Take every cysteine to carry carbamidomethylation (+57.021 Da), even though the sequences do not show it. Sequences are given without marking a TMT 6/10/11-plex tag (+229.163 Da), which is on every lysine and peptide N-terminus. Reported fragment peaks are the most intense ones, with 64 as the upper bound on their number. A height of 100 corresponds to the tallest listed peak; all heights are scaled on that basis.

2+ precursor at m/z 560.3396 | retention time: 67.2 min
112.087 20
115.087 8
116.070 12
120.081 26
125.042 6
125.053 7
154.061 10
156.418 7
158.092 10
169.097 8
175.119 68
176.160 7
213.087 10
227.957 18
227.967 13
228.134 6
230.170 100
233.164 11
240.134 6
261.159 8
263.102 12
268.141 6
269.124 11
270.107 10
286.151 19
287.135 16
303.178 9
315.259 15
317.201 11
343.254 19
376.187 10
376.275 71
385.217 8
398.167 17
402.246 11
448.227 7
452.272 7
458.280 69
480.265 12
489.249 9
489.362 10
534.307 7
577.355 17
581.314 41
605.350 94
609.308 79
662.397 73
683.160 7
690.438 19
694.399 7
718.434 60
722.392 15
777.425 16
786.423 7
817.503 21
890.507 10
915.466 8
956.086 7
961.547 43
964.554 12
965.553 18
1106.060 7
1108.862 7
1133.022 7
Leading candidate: IDFIVQR, probability 0.98
Chemical formula: C49[13C]4H87N12[15N]O13
Error: -0.4 ppm
Explained intensity: 55%
Protein: Rho GDP-dissociation inhibitor 3 (RhoGDI, Q9VW59)
Organism: Drosophila melanogaster
Observed mass: 1118.665 Da
Ions assigned: cleaved tag 230.17; b3 605.35; y5 662.40; b2 458.28; y1 175.12; b4 718.43; F immonium 120.08; b5 817.50; R-NH3 immonium 112.09; a4 690.44; b1 343.25; y2-NH3 286.15; a3 577.36; y6 777.43; a1 315.26; internal DF 263.10; internal FI-CO 233.16; y3 402.25; y1-NH3 158.09; internal DFI 376.19; y2 303.18; internal FI 261.16; y3-NH3 385.22; internal VQ 228.13

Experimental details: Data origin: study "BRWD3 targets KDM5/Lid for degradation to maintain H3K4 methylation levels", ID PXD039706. The origin of the sample is Drosophila melanogaster. Recorded for this sample: material: embryos; time: 18-24 h after egg laying; extract: anti-HA immunoprecipitation; mixed conditions: BRWD3-HA IP and Oregon-R control IP, 3 replicates each. Enzyme used for proteolysis: trypsin. Fragmentation by HCD; spectra measured on Orbitrap Fusion.